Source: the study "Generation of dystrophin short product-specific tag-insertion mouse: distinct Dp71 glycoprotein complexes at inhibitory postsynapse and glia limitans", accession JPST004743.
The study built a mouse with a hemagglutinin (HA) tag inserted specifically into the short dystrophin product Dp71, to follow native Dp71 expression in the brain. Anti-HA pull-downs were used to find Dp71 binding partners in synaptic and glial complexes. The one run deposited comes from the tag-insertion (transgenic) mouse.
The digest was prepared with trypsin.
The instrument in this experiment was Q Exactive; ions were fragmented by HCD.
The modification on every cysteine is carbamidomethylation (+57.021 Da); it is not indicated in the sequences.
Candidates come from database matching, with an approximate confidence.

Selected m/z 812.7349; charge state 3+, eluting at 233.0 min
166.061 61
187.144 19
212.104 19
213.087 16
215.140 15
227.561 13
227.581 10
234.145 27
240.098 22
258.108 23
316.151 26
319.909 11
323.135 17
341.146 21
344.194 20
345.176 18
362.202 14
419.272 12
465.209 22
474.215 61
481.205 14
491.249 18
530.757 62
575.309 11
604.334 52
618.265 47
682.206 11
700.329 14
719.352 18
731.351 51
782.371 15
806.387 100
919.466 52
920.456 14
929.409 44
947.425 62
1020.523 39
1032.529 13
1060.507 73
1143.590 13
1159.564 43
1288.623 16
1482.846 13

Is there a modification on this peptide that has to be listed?
Reportable modification: yes; formylation on the N-terminus.

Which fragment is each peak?
  166.061 b1
  187.144 TL-CO internal
  215.140 TL internal
  234.145 y2
  240.098 EQ-H2O internal
  258.108 EQ internal
  316.151 LSD internal
  344.194 y3-H2O
  345.176 y3-NH3
  362.202 y3
  465.209 b8-H2O 2+
  474.215 b8 2+
  481.205 b4
  491.249 y4
  530.757 b9 2+
  604.334 y5
  618.265 b5
  700.329 b12-NH3 2+
  719.352 y6
  731.351 b6
  806.387 y7
  919.466 y8
  929.409 b8-H2O
  947.425 b8
  1020.523 y9
  1060.507 b9
  1159.564 b10
  1288.623 b11

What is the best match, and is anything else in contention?
  [Formyl]-HLSDHLSELVEQTLSDLEQSK [0.90]

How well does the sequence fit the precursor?
Using the theoretical m/z of 812.7345, one obtains an error of +0.5 ppm.